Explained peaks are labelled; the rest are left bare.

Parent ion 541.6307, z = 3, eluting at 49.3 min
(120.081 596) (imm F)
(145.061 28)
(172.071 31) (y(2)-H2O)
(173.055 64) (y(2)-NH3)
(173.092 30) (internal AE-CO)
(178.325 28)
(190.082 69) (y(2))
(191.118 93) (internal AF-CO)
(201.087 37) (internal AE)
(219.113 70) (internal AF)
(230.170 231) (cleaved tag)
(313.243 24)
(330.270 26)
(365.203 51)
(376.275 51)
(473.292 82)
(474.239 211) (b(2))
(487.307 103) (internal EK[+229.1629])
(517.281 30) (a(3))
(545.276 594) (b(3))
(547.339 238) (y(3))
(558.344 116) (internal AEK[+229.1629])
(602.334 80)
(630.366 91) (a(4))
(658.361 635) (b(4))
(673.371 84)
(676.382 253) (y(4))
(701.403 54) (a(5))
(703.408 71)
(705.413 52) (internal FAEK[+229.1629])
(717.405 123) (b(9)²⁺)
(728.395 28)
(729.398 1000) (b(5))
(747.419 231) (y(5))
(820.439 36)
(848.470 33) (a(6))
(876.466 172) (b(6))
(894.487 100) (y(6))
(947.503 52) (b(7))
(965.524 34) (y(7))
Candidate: [+229.1629]-EDAIAFAEK[+229.1629]NG
Confidence: 99%
Molecular formula: C66[13C]8H117N15[15N]2O23; Explained intensity: 90%; Cleavages seen: 8 of 10; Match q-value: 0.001; Protein: NADH dehydrogenase [ubiquinone] iron-sulfur protein 4, mitochondrial (Ndufs4, Q9CXZ1); Location: 132-142; Measured neutral mass: 1621.870 Da

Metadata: Species sampled: Mus musculus. Conditions of this sample: strain: C57BL/6J; material: quadriceps muscle; extract: TiO2 phosphopeptide enrichment (acetyl-lysine flow-through); sex: female; mixed groups: young, aged, aged + Corylin, pooled reference. Enzyme: trypsin. Spectra were acquired on Orbitrap Fusion Lumos.